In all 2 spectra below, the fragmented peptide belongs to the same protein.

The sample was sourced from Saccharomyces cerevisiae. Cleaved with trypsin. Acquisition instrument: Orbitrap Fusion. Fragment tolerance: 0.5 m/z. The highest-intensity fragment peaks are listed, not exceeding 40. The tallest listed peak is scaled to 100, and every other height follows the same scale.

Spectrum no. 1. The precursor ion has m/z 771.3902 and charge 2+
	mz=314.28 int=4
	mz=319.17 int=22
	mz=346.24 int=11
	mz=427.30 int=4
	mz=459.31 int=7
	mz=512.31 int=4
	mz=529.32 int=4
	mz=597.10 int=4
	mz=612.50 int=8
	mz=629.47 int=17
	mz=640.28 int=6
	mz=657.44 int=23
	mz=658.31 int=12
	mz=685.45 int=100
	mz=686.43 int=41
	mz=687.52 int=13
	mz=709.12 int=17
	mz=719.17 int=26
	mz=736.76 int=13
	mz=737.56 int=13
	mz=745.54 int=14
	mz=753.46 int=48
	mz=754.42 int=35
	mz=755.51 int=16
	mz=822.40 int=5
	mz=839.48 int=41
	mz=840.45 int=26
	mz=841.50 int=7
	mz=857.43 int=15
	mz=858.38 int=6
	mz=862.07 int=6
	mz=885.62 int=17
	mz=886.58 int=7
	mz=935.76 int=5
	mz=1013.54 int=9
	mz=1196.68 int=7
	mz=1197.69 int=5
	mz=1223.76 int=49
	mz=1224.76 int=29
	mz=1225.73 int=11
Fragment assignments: 319.17: b2, 346.24: y3, 459.31: y4, 512.31: b4-17, 529.32: b4, 612.50: y11^2, 629.47: a5, 640.28: b5-17, 657.44: b5, 658.31: b5 isotope, 685.45: y6, 686.43: y6 isotope, 839.48: b7-18, 857.43: b7, 858.38: b7 isotope, 885.62: y8, 886.58: y8 isotope, 1013.54: y9, 1196.68: b10, 1197.69: b10 isotope, 1223.76: y11, 1224.76: y11 isotope
Candidate: [Carbamidomethyl]-NM[Oxidation]PLQSIPEIGNR
Probability: 85%
Other candidates: something else, 15%

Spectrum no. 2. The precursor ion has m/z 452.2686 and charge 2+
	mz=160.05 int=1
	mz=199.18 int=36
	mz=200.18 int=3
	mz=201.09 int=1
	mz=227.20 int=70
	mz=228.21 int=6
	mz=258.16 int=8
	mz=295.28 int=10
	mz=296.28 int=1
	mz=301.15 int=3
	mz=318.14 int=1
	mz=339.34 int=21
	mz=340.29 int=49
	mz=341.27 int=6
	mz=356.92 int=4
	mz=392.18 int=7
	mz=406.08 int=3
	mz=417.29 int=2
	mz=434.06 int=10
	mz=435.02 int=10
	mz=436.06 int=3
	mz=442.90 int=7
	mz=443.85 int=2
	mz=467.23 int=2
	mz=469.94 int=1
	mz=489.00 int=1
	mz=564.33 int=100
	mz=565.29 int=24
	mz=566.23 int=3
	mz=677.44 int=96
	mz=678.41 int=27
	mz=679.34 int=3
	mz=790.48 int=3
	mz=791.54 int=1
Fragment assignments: 199.18: a2, 227.20: b2, 339.34: y5^2, 340.29: b3, 467.23: y3, 564.33: y4, 565.29: y4 isotope, 677.44: y5, 678.41: y5 isotope, 790.48: y6, 791.54: y6 isotope
Candidate: ILLPYER
Probability: 95%

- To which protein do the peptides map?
  SWI/SNF chromatin-remodeling complex subunit SWI1 (SWI1, P09547).

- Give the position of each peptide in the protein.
  NMPLQSIPEIGNR (424-436), ILLPYER (484-490).

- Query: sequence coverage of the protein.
  20 of 1314 residues covered (2%).